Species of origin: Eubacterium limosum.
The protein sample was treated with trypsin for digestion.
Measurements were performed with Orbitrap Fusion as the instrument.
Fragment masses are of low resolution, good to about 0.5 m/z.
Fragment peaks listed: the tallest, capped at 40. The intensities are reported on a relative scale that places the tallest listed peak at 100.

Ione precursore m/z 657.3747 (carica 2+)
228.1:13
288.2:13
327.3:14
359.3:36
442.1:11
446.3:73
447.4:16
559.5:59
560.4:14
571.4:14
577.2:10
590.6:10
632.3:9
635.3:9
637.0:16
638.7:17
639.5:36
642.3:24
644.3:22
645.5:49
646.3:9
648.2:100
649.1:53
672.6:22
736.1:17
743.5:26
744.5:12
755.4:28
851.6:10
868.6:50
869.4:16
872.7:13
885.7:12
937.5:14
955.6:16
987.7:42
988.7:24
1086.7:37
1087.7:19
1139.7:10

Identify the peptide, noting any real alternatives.
INVDEAILSALR - confident, 99%

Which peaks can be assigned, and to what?
y2 (288.2), y3 (359.3), y4 (446.3), y5 (559.5), y6 (672.6), y7 (743.5), y8 (872.7), y9 (987.7), y10 (1086.7), b2 (228.1), b3 (327.3), b5 (571.4), b6 (642.3), b7 (755.4), b8 (868.6), b9 (955.6), b11 (1139.7), b8-17 (851.6), b9-18 (937.5), parent-18^2 (648.2), y4 13C (447.4), y5 13C (560.4), y7 13C (744.5), b8 13C (869.4), y9 13C (988.7), y10 13C (1087.7)

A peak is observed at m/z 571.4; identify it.
The peak at m/z 571.4 comes from b5, that is, the first 5 residues (INVDE), charge 1+.

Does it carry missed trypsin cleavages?
There are none.